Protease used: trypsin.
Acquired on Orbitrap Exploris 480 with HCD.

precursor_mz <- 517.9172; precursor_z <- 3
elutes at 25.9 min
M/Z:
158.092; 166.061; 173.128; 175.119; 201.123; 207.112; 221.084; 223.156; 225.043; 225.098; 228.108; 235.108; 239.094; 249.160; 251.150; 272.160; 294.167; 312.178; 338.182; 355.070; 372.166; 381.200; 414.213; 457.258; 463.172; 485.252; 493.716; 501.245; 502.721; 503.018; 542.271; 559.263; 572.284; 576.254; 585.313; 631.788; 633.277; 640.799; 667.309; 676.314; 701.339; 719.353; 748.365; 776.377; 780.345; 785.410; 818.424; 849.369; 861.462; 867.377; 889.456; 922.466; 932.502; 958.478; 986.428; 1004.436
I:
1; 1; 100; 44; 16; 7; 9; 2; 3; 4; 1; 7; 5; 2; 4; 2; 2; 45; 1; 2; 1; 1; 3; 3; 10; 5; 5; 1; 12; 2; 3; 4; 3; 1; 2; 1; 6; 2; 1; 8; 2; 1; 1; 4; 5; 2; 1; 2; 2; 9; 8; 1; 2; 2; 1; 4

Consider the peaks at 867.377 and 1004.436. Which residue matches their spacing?
The gap equals 137.059 and corresponds to histidine (H), which has a residue mass of 137.059.

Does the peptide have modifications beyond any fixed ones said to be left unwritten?
Yes. To report: trioxidation on C11.

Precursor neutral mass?
It is 1550.730 Da, since (m/z − 1.00728) × 3 gives that value.

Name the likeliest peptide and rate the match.
SLAYIHSFGIC(triox)HR, probable, 90%

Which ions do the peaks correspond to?
y1-NH3 = 158.092, a2 = 173.128, y1 = 175.119, b2 = 201.123, int. AY-CO = 207.112, int. IH-CO = 223.156, int. HS = 225.098, int. AY = 235.108, int. IH = 251.150, b3 = 272.160, y2-H2O = 294.167, y2 = 312.178, int. IHS = 338.182, int. HSF = 372.166, int. YIH = 414.213, y3 = 463.172, int. AYIH = 485.252, y8-H2O²⁺ = 493.716, int. YIHS = 501.245, y8²⁺ = 502.721, y9²⁺ = 559.263, y4 = 576.254, y10-H2O²⁺ = 631.788, y5 = 633.277, y10²⁺ = 640.799, y11-H2O²⁺ = 667.309, y11²⁺ = 676.314, precursor²⁺ = 776.377, y6 = 780.345, y7-H2O = 849.369, y7 = 867.377, b9-H2O = 958.478, y8-H2O = 986.428, y8 = 1004.436

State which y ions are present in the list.
y1, y2, y3, y4, y5, y6, y7, y8, y9, y10 and y11.

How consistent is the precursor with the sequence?
A theoretical m/z of 517.9173 puts the error at -0.1 ppm.

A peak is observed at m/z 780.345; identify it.
m/z 780.345 is assigned as y6, that is, the last 6 residues (FGICHR), charge 1+.